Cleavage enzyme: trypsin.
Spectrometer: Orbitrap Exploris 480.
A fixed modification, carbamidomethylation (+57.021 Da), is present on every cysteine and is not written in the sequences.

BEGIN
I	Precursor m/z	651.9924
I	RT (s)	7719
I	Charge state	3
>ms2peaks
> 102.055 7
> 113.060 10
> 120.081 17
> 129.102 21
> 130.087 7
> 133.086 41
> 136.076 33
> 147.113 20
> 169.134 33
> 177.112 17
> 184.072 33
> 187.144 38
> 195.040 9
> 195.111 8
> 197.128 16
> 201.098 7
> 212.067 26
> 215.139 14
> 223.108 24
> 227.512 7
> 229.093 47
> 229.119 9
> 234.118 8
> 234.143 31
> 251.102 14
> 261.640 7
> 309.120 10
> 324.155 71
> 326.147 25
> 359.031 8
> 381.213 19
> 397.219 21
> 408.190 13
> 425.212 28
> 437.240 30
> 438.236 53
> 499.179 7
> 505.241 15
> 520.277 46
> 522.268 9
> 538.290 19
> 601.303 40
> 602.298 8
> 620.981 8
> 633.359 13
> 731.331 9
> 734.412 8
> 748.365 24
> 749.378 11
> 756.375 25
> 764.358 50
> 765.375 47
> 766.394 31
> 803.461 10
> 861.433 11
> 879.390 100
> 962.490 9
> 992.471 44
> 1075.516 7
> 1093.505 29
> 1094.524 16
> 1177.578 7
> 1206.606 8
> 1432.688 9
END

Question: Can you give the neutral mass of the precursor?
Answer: The m/z less the proton mass (1.00728), all multiplied by 3, is 1952.955 Da.

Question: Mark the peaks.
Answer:
147.113: y1+
234.143: y2+
381.213: y3+
438.236: y4+
601.303: y5+
764.358: y6+
879.390: y7+
992.471: y8+
1093.505: y9+
1206.606: y10+
1432.688: y12+
765.375: y13++
229.093: b2+
326.147: b3+
425.212: b4+
522.268: b5+
748.365: b7+
861.433: b8+
962.490: b9+
129.102: y1-H2O+
130.087: y1-NH3+
1075.516: y9-H2O+
756.375: y13-H2O++
212.067: b2-NH3+
309.120: b3-NH3+
408.190: b4-NH3+
505.241: b5-NH3+
602.298: b6-NH3+
731.331: b7-NH3+
201.098: a2+
397.219: a4+
169.134: internal-PV-CO
187.144: internal-LT-CO
195.111: internal-PP
197.128: internal-PV
215.139: internal-LT
229.119: internal-LD
324.155: internal-PPE
437.240: internal-PPEL
499.179: internal-DYYG
520.277: internal-PVPPE
538.290: internal-PPELT
633.359: internal-PVPPEL
102.055: E immonium
120.081: F immonium
136.076: Y immonium

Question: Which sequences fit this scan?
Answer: NNPVPPELTLDYYGFSK
Confidence: 0.99

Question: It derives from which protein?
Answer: 2-oxoglutarate dehydrogenase, mitochondrial (KGD1, P20967), residues 154 to 170.

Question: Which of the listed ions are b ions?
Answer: b2, b3, b4, b5, b7, b8 and b9.

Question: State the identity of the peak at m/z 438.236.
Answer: m/z 438.236 is labelled y4+, which refers to the last 4 residues (GFSK), charge 1+.